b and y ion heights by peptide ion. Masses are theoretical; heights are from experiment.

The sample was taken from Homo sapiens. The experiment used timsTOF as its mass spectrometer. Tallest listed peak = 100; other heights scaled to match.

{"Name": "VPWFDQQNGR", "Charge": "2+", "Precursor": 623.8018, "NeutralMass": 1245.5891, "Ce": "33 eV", "mz_values": [346.183, 383.208, 474.242, 530.276, 602.300, 717.327, 864.396, 901.420, 1015.463, 1050.475, 1072.485, 1147.528], "intensity_values": [77, 53, 76, 38, 67, 100, 44, 40, 36, 94, 45, 42], "assignment": ["y3+", "b3+", "y4+", "b4+", "y5+", "y6+", "y7+", "b7+", "b8+", "y8+", "b9+", "y9+"]}

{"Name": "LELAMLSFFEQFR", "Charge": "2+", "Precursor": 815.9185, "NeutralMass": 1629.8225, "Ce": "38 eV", "mz_values": [243.134, 322.187, 356.218, 427.255, 450.246, 558.296, 579.289, 671.380, 726.357, 758.412, 873.425, 960.457, 1052.548, 1073.542, 1181.591, 1204.582, 1275.619, 1388.703], "intensity_values": [58, 77, 60, 49, 30, 79, 48, 69, 39, 72, 78, 100, 35, 65, 27, 31, 55, 23], "assignment": ["b2+", "y2+", "b3+", "b4+", "y3+", "b5+", "y4+", "b6+", "y5+", "b7+", "y6+", "y7+", "b9+", "y8+", "b10+", "y9+", "y10+", "y11+"]}

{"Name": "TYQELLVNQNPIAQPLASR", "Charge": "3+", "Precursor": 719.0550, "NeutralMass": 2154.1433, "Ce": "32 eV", "mz_values": [262.151, 265.118, 272.166, 333.188, 393.177, 446.272, 476.782, 522.219, 533.804, 543.325, 597.833, 635.304, 654.855, 671.383, 704.389, 742.421, 748.388, 760.931, 817.473, 847.456, 855.505, 881.994, 952.557, 961.499, 1066.600, 1089.557, 1194.659, 1203.600, 1308.702], "intensity_values": [33, 63, 64, 23, 38, 24, 53, 46, 46, 49, 75, 72, 40, 44, 38, 78, 84, 58, 37, 54, 38, 51, 100, 21, 23, 19, 32, 15, 22], "assignment": ["y2+", "b2+", "y5++", "y3+", "b3+", "y4+", "y9++", "b4+", "y10++", "y5+", "y11++", "b5+", "y12++", "y6+", "y13++", "y7+", "b6+", "y14++", "y15++", "b7+", "y8+", "y16++", "y9+", "b8+", "y10+", "b9+", "y11+", "b10+", "y12+"]}

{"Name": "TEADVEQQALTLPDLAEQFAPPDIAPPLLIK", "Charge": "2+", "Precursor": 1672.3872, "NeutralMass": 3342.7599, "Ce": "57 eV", "mz_values": [373.281, 516.230, 583.418, 680.471, 751.508, 773.331, 864.592, 901.390, 972.427, 1085.511, 1173.724, 1186.559, 1244.761, 1299.643, 1624.807, 1695.844], "intensity_values": [100, 19, 45, 46, 27, 55, 30, 50, 37, 46, 45, 44, 19, 37, 63, 29], "assignment": ["y3+", "b5+", "y5+", "y6+", "y7+", "b7+", "y8+", "b8+", "b9+", "b10+", "y11+", "b11+", "y12+", "b12+", "b15+", "b16+"]}

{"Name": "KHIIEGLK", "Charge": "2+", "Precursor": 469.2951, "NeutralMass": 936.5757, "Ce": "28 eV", "mz_values": [266.161, 317.218, 379.245, 446.261, 492.329, 559.345, 621.372, 672.429, 678.393, 791.477, 809.488], "intensity_values": [40, 36, 29, 43, 20, 54, 30, 100, 45, 18, 48], "assignment": ["b2+", "y3+", "b3+", "y4+", "b4+", "y5+", "b5+", "y6+", "b6+", "b7+", "y7+"]}

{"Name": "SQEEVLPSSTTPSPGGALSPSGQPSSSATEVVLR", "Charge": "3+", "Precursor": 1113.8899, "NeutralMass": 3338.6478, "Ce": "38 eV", "mz_values": [345.140, 474.183, 573.251, 573.312, 637.341, 665.852, 686.336, 716.430, 757.894, 893.471, 957.452, 961.531, 999.019, 1058.500, 1091.061, 1141.585, 1145.616, 1159.548, 1235.625, 1273.675, 1327.667, 1343.633, 1384.209, 1601.813, 1625.765], "intensity_values": [74, 38, 100, 54, 30, 59, 77, 32, 52, 70, 45, 27, 85, 23, 81, 30, 32, 83, 25, 43, 54, 57, 35, 25, 25], "assignment": ["b3+", "b4+", "b5+", "y11++", "y12++", "y13++", "b6+", "y6+", "y15++", "y18++", "b9+", "y9+", "y21++", "b10+", "y23++", "y24++", "y11+", "b11+", "y26++", "y12+", "y28++", "b13+", "y29++", "y16+", "b17+"]}